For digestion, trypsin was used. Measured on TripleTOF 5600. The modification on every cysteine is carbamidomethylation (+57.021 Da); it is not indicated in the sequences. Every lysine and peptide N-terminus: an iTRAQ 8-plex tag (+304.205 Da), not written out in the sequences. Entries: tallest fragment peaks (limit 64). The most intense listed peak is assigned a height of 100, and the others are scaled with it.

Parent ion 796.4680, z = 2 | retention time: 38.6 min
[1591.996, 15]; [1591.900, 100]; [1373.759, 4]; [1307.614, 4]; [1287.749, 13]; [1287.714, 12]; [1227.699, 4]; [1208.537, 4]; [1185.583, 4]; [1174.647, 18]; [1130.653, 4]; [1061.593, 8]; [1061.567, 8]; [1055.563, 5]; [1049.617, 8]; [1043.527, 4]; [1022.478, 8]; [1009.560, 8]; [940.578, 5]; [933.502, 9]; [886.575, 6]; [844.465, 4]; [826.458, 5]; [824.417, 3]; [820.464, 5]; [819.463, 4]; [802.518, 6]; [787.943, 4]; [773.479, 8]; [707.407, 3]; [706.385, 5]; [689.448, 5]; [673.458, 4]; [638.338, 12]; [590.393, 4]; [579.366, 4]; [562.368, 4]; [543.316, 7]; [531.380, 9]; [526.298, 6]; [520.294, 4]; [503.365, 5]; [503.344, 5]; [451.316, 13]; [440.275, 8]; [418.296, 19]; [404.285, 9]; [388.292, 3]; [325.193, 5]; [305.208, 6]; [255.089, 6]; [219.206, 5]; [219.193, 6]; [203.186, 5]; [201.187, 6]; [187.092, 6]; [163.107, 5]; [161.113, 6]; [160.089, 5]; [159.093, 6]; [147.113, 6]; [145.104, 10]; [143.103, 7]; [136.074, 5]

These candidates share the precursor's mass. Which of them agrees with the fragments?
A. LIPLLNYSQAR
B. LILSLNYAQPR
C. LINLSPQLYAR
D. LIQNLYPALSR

D
b and y ions matched: 4 for A, 4 for B, 4 for C and 11 for D.

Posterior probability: 0.99
Labelled peaks:
543.32 y5
706.39 y6
819.46 y7
933.50 y8
1061.57 y9
1174.65 y10
418.30 b1
531.38 b2
773.48 b4
886.58 b5
1049.62 b6
526.30 y5-17
136.07 immonium Y
305.21 cleaved tag